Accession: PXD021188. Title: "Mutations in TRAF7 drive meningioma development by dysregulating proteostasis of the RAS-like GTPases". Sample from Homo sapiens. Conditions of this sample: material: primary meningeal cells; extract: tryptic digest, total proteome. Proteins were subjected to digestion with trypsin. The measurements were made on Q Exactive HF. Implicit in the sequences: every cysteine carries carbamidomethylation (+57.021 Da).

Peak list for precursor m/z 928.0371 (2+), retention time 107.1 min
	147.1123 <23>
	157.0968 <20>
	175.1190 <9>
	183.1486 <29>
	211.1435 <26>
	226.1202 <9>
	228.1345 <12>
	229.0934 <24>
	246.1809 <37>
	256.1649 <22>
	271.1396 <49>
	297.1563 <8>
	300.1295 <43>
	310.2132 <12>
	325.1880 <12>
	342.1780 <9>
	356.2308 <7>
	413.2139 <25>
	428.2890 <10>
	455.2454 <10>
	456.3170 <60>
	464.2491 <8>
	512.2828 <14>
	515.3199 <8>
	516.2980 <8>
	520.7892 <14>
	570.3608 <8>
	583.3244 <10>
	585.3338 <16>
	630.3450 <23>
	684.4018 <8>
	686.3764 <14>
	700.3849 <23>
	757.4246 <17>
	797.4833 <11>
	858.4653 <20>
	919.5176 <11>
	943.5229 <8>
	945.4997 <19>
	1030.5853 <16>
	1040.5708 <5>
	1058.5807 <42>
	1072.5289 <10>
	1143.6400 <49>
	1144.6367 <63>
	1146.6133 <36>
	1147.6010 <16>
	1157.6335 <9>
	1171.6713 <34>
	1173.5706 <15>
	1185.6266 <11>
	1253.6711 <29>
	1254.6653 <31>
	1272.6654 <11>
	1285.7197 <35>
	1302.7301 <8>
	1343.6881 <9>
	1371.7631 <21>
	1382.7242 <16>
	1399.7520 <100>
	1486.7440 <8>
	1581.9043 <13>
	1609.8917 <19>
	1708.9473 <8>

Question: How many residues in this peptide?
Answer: It has 17 residues.

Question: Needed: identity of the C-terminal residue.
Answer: K, that is, lysine.

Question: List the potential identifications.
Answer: {"RESVLTATSILNNPIVK": "99%"}

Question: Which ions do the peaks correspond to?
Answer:
b(13) 1399.7520
y(4) 456.3170
b(10) 1058.5807
y(2) 246.1809
b(12) 1285.7197
b(11) 1171.6713
int PI-CO 183.1486
int PI 211.1435
int NN 229.0934
b(13)^2 700.3849
y(1) 147.1123
a(13) 1371.7631
b(8) 858.4653
b(9) 945.4997
b(15) 1609.8917
b(7) 757.4246
a(10) 1030.5853
b(5) 585.3338
b(13)-NH3 1382.7242
b(6) 686.3764
b(10)-H2O^2 520.7892
int NPI 325.1880
int LN 228.1345
int PIV 310.2132
prec-NH3^2 919.5176
y(7) 797.4833
int LNN 342.1780
y(6) 684.4018
y(5) 570.3608
b(16) 1708.9473
b(9)-H2O^2 464.2491
b(10)-H2O 1040.5708

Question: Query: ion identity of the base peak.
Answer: The identity of the m/z 1399.7520 peak is b(13): the first 13 residues (RESVLTATSILNN), charge 1+.

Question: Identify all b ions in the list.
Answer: b5, b6, b7, b8, b9, b10, b11, b12, b13, b15 and b16.